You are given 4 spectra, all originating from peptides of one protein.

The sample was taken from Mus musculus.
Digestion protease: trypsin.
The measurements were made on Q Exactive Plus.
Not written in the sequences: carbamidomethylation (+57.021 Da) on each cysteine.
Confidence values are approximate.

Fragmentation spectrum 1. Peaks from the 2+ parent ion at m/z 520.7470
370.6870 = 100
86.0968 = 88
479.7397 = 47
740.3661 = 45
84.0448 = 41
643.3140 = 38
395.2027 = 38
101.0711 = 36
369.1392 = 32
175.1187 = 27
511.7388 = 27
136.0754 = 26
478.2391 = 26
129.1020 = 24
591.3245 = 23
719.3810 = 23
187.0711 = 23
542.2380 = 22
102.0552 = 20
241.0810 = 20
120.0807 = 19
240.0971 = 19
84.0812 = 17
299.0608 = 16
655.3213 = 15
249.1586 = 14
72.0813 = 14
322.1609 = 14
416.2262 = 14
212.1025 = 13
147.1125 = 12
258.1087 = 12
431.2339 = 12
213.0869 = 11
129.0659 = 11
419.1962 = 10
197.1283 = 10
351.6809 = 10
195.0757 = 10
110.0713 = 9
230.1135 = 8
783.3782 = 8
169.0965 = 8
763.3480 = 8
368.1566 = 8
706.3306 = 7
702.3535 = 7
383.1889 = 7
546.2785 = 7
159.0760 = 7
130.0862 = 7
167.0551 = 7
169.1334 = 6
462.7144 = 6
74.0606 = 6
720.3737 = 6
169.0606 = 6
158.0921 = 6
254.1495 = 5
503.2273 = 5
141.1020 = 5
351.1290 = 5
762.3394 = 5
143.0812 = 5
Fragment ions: 175.1187: y1, 395.2027: y3, 542.2380: y4, 655.3213: y5, 783.3782: y6, 258.1087: b2, 158.0921: y1-17, 478.2391: y4-64, 591.3245: y5-64, 719.3810: y6-64, 240.0971: b2-18, 241.0810: b2-17, 368.1566: b3-18, 369.1392: b3-17, 101.0711: a1, 230.1135: a2, 511.7388: prec-18^2, 84.0448: E-18 immonium, 86.0968: L/I immonium, 102.0552: E immonium, 136.0754: Y immonium
Putative peptide: QEQLM[Oxidation]GYR
Match confidence: 99%

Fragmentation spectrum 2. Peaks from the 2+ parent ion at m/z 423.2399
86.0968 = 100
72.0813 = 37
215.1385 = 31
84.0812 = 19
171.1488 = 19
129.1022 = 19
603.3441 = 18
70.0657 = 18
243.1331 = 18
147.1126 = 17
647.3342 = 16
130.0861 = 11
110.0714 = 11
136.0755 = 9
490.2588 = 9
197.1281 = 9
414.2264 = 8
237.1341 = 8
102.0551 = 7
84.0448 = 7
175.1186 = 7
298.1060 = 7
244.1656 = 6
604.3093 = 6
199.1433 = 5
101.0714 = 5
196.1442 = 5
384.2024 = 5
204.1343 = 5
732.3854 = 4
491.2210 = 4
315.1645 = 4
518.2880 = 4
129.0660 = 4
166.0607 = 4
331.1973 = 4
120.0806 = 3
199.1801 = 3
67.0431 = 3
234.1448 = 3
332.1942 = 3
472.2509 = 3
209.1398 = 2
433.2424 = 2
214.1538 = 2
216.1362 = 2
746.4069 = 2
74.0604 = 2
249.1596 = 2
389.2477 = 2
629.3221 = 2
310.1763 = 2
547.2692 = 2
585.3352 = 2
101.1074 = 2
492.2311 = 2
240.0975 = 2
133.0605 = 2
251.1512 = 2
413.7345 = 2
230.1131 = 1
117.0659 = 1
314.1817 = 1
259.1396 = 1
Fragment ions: 147.1126: y1, 204.1343: y2, 332.1942: y3, 433.2424: y4, 490.2588: y5, 603.3441: y6, 732.3854: y7, 243.1331: b2, 129.1022: y1-18, 130.0861: y1-17, 314.1817: y3-18, 315.1645: y3-17, 472.2509: y5-18, 585.3352: y6-18, 215.1385: a2, 230.1131: internal TQ, 74.0604: T immonium, 84.0448: E-18 immonium, 84.0812: K-17 immonium, 86.0968: L/I immonium, 101.0714: Q immonium, 101.1074: K immonium, 102.0551: E immonium
Putative peptide: LELGTQGK
Match confidence: 99%

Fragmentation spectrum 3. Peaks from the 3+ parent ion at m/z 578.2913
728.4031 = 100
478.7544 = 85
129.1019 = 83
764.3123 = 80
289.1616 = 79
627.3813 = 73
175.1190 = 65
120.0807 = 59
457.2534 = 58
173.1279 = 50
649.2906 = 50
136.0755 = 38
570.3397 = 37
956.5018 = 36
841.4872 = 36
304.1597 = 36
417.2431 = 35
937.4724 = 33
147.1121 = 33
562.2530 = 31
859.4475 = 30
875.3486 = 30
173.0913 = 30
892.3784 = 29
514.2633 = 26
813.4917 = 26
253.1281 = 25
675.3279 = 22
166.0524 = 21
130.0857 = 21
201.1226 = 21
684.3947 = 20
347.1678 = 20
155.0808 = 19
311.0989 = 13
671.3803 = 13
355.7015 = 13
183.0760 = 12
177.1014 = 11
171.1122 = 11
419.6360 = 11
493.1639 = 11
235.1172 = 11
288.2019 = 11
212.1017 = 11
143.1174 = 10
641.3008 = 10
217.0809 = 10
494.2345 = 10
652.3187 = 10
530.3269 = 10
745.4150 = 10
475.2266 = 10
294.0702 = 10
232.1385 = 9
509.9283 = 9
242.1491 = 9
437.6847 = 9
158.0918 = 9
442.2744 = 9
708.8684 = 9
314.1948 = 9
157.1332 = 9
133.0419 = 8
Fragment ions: 175.1190: y1, 289.1616: y2, 475.2266: y4, 562.2530: y5, 649.2906: y6, 764.3123: y7, 892.3784: y8, 457.2534: b4, 570.3397: b5, 671.3803: b6, 728.4031: b7, 841.4872: b8, 158.0918: y1-17, 875.3486: y8-17, 437.6847: y8-18^2, 494.2345: y9-18^2, 355.7015: b7-18^2, 813.4917: a8
Putative peptide: RSNVLTGLQDSSADNR
Match confidence: 99%

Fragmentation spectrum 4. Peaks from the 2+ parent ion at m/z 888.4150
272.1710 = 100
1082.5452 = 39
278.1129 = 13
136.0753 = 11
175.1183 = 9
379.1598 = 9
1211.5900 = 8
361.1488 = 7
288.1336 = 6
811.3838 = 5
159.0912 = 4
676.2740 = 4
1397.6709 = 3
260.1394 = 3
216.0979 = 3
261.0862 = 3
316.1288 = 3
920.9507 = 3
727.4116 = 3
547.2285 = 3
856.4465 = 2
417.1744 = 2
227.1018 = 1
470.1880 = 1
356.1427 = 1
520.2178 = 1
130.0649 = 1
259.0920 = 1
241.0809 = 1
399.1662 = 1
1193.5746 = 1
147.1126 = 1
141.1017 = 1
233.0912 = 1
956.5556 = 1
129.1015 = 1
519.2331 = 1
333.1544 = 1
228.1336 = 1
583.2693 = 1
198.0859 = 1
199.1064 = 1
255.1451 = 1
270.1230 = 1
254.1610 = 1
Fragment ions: 175.1183: y1, 272.1710: y2, 727.4116: y6, 856.4465: y7, 1082.5452: y9, 1211.5900: y10, 1397.6709: y11, 278.1129: b2, 379.1598: b3, 254.1610: y2-18, 255.1451: y2-17, 1193.5746: y10-18, 261.0862: b2-17, 361.1488: b3-18, 547.2285: b4-18, 676.2740: b5-18, 198.0859: internal NT-18, 199.1064: internal EP-28, 216.0979: internal NT, 227.1018: internal EP, 228.1336: internal NI, 241.0809: internal EE-18, 259.0920: internal EE, 260.1394: internal TW-28, 270.1230: internal TW-18, 288.1336: internal TW, 316.1288: internal WE, 356.1427: internal EPE, 399.1662: internal TWE-18, 417.1744: internal TWE, 470.1880: internal PEEN, 583.2693: internal PEENI, 136.0753: Y immonium, 159.0912: W immonium
Putative peptide: YNTWEPEENILDPR
Match confidence: 99%

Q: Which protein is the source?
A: E3 SUMO-protein ligase CBX4 (Cbx4, O55187).

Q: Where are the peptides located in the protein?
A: YNTWEPEENILDPR (39-52), QEQLMGYR (63-70), RSNVLTGLQDSSADNR (89-104), LELGTQGK (107-114).

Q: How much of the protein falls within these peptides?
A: 46 of 551 residues, which is 8%.